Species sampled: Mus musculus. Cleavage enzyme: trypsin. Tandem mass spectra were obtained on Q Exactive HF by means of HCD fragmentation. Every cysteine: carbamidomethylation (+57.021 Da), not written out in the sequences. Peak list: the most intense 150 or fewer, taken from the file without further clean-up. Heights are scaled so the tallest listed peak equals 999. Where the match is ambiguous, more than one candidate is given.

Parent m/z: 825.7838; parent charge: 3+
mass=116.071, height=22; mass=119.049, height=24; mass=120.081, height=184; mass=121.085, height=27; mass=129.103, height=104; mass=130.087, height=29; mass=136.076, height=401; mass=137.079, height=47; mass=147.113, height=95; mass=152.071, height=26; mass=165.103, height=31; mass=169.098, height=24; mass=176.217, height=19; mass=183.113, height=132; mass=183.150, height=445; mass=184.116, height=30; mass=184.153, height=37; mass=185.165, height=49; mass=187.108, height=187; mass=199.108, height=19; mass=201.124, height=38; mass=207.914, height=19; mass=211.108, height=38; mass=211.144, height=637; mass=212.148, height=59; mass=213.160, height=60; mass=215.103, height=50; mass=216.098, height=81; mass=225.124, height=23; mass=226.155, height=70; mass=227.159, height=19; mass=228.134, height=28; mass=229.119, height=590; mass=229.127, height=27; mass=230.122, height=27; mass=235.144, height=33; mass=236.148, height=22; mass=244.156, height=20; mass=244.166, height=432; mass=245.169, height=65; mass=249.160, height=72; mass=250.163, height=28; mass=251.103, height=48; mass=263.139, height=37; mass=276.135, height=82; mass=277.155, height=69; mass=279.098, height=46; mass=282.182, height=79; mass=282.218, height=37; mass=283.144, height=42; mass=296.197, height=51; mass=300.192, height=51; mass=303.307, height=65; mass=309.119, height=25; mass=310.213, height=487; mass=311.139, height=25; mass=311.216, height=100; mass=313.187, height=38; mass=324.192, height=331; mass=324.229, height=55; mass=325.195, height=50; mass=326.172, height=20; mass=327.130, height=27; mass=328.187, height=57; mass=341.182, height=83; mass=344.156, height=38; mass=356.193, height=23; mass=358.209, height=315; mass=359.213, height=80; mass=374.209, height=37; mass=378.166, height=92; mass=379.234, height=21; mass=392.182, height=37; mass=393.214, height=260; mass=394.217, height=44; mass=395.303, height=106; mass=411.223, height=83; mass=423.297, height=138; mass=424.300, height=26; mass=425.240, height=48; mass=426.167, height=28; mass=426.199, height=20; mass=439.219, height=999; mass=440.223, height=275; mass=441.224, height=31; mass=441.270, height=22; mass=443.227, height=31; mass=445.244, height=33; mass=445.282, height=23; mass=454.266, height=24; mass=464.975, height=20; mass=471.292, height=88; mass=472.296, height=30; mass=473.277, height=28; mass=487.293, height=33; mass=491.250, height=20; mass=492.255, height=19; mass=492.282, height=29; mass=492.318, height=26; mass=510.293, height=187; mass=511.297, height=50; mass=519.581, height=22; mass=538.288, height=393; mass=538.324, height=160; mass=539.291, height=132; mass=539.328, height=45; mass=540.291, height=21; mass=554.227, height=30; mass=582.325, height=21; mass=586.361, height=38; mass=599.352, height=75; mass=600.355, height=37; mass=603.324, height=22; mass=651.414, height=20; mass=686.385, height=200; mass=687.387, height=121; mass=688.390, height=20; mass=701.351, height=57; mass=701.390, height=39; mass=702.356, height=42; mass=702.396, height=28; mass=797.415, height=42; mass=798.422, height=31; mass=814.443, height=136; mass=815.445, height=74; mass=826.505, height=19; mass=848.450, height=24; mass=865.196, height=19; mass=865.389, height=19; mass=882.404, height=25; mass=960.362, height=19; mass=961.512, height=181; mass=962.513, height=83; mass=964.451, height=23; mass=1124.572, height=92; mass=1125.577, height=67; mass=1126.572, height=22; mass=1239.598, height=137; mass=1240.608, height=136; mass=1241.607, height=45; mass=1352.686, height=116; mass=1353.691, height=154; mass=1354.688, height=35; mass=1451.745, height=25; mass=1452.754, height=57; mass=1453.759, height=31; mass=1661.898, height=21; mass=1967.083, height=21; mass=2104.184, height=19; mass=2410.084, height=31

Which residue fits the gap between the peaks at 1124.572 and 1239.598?
The gap is 115.026, which matches aspartate (D), residue mass 115.027.

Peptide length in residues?
Peptide length = 21 residues.

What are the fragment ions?
147.113: y1 +K | 244.166: y2 +P | 358.209: y3 +N | 471.292: y4 +I | 599.352: y5 +Q | 686.385: y6 +S | 961.512: y8 +FQ | 1124.572: y9 +Y | 1239.598: y10 +D | 1352.686: y11 +I | 1451.745: y12 +V | 211.108: b2 +(-17.03)-QV | 324.192: b3 +L | 439.219: b4 +D | 538.288: b5 +V | 701.351: b6 +Y | 814.443: b7 +L | 1661.898: b14 | 129.103: y1-H2O | 130.087: y1-NH3 | 226.155: y2-H2O | 341.182: y3-NH3 | 454.266: y4-NH3 | 582.325: y5-NH3 | 797.415: b7-NH3 | 183.113: a2 | 296.197: a3 | 411.223: a4 | 510.293: a5 | 183.150: internal LP-CO | 185.165: internal VL-CO | 187.108: internal DV-CO | 201.124: internal LD-CO | 211.144: internal LP | 213.160: internal VL | 215.103: internal DV | 216.098: internal QS | 228.134: internal IN | 229.119: internal LD | 235.144: internal VY-CO | 249.160: internal YL-CO | 251.103: internal DY-CO | 263.139: internal VY | 276.135: internal FQ | 277.155: internal YL | 279.098: internal DY | 283.144: internal YF-CO | 310.213: internal PLV | 311.139: internal YF | 324.229: internal LPL | 328.187: internal VLD | 344.156: internal QSQ | 356.193: internal QIN | 374.209: internal YLP | 378.166: internal DVY | 392.182: internal IDY | 423.297: internal LPLV | 426.167: internal DYF | 441.270: internal LVID | 443.227: internal SQIN | 473.277: internal VYLP | 487.293: internal YLPL | 491.250: internal LDVY | 538.324: internal PLVID | 554.227: internal DYFQ | 701.390: internal PLVIDY | 120.081: F immonium | 136.076: Y immonium | 121.085: F immonium iso1 | 137.079: Y immonium iso1 | 184.116: a2 iso1 | 184.153: internal LP-CO iso1 | 212.148: internal LP iso1 | 227.159: y2-H2O iso1 | 230.122: internal LD iso1 | 245.169: y2 iso1 | 250.163: internal YL-CO iso1 | 311.216: internal PLV iso1 | 325.195: b3 iso1 | 359.213: y3 iso1 | 424.300: internal LPLV iso1 | 440.223: b4 iso1 | 441.224: b4 iso2 | 472.296: y4 iso1 | 511.297: a5 iso1 | 539.291: b5 iso1 | 539.328: internal PLVID iso1 | 540.291: b5 iso2 | 600.355: y5 iso1 | 687.387: y6 iso1 | 688.390: y6 iso2 | 702.356: b6 iso1 | 702.396: internal PLVIDY iso1 | 798.422: b7-NH3 iso1 | 815.445: b7 iso1 | 962.513: y8 iso1 | 1125.577: y9 iso1 | 1126.572: y9 iso2 | 1240.608: y10 iso1 | 1241.607: y10 iso2 | 1353.691: y11 iso1 | 1354.688: y11 iso2

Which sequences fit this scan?
* (-17.03)-QVLDVYLPLVIDYFQSQINPK (almost certain, 99%)

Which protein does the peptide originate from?
Pulmonary surfactant-associated protein B (Sftpb, P50405), residues 113 to 133.